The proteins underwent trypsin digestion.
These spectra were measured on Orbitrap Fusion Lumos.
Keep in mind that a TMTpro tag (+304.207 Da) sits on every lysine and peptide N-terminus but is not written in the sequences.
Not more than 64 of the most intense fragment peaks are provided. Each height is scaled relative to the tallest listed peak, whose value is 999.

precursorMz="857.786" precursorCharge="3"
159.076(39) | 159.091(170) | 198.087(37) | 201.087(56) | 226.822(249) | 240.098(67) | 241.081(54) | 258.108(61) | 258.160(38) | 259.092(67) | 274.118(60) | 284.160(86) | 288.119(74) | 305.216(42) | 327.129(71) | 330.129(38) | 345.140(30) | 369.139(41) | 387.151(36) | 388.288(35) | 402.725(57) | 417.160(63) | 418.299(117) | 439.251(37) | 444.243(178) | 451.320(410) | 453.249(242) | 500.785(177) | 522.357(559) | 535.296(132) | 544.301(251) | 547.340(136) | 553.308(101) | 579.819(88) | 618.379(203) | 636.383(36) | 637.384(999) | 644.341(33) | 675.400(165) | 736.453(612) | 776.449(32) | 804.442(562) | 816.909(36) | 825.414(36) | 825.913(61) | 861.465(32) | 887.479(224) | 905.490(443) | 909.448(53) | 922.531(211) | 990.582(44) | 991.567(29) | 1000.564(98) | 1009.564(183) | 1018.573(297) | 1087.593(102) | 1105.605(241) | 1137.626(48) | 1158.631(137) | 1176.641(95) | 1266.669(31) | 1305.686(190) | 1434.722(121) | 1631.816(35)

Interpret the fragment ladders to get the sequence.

Neutral precursor mass: 2570.336 Da, from m/z 857.786 at charge 3+.

y ladder, starting at 19.018 for water plus a proton, read from the C-terminus:
y1 451.320: +432.302 = K(+304.21)
y2 522.357: +71.037 = A
y3 637.384: +115.027 = D
y4 736.453: +99.069 = V
y5 922.531: +186.078 = W
y6 1009.564: +87.033 = S
y7 1137.626: +128.062 = Q
y8 1266.669: +129.043 = E
Beyond the last y ion, up to the whole peptide (MH+): 1304.67 = a stretch of undetermined residues

The b series goes from the N-terminus, and its starting value is a proton (1.007):
b1 418.299: +417.292 = L/I with the terminal +304.21
b2 547.340: +129.041 = E
b3 618.379: +71.039 = A
b4 675.400: +57.021 = G
b5 804.442: +129.042 = E
b6 905.490: +101.048 = T
b7 1018.573: +113.083 = L/I
b8 1105.605: +87.032 = S
b9 1176.641: +71.036 = A
b10 1305.686: +129.045 = E
b11 1434.722: +129.036 = E

Peptide match LEAGETLSAEEQSWVDAK; calc. mass 2570.336 Da. The masses do not tell L from I, so that choice is not read from the ladders.

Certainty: high
Assigned peaks:
451.320,y1
522.357,y2
637.384,y3
736.453,y4
922.531,y5
1009.564,y6
1137.626,y7
1266.669,y8
418.299,b1
547.340,b2
618.379,b3
675.400,b4
804.442,b5
905.490,b6
1018.573,b7
1105.605,b8
1176.641,b9
1305.686,b10
1434.722,b11
825.414,y12-NH3(2+)
887.479,b6-H2O
1000.564,b7-H2O
1087.593,b8-H2O
1158.631,b9-H2O
1631.816,b13-H2O
776.449,a5
990.582,a7
159.076,SA internal
201.087,EA internal
240.098,EQ-H2O internal
241.081,EE-H2O internal
258.108,EQ internal
259.092,EE internal
274.118,SW internal
288.119,GET internal
327.129,EQS-H2O internal
330.129,AEE internal
345.140,EQS internal
369.139,EEQ-H2O internal
387.151,EEQ internal
417.160,SAEE internal
159.091,Imm-W
305.216,cleaved tag
825.913,y12-NH3(2+) M+1